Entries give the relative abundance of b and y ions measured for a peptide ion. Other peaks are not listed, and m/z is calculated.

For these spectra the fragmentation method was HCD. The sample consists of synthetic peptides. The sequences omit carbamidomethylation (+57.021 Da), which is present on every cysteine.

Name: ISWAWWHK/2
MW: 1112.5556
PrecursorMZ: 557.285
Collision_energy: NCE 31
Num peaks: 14
147.113 150 y1
201.123 330 b2
284.172 579 y2
387.203 60 b3
457.227 440 y6²⁺
458.240 40 b4
470.251 410 y3
500.743 500 y7²⁺
644.319 10 b5
656.330 589 y4
727.367 999 y5
913.447 739 y6
967.457 20 b7
1000.479 929 y7

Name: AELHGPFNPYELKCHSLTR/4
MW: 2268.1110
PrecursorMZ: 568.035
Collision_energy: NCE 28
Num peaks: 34
175.119 61 y1
201.087 71 b2
276.167 31 y2
307.174 20 y5²⁺
387.190 41 y6²⁺
389.251 41 y3
433.711 133 b8²⁺
436.224 10 y10³⁺
451.230 163 b4
468.575 754 y11³⁺
476.283 133 y4
482.238 92 b9²⁺
506.589 41 y12³⁺
507.779 204 y8²⁺
572.301 500 y9²⁺
587.963 10 y14³⁺
605.304 10 b6
606.970 51 y15³⁺
613.342 61 y5
628.291 20 b11²⁺
652.656 92 y16³⁺
653.832 367 y10²⁺
665.324 51 b17³⁺
690.351 71 y17³⁺
702.359 999 y11²⁺
752.373 214 b7
759.380 82 y12²⁺
773.372 143 y6
832.914 10 y13²⁺
866.416 398 b8
901.467 61 y7
909.951 20 y15²⁺
1014.551 10 y8
1143.594 10 y9

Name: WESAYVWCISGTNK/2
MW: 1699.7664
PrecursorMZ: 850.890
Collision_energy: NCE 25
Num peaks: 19
147.113 30 y1
261.156 30 y2
316.129 460 b2
403.161 150 b3
419.225 150 y4
474.198 60 b4
506.257 290 y5
619.341 140 y6
637.262 100 b5
736.330 130 b6
779.372 350 y7
922.409 20 b7
965.451 999 y8
1064.519 579 y9
1195.524 30 b9
1227.583 470 y10
1298.620 180 y11
1385.652 829 y12
1514.694 120 y13

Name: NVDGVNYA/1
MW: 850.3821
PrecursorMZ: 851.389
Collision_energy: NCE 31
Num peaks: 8
214.119 619 b2
253.118 90 y2
329.146 190 b3
367.161 100 y3
386.167 999 b4
485.235 230 b5
599.278 120 b6
762.342 130 b7

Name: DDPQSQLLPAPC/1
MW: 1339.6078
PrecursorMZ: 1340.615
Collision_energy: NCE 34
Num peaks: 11
179.048 60 y1
276.101 999 y2
328.114 20 b3
347.138 50 y3
444.191 200 y4
456.173 80 b4
543.205 70 b5
557.275 110 y5
671.263 100 b6
784.347 310 b7
897.431 130 b8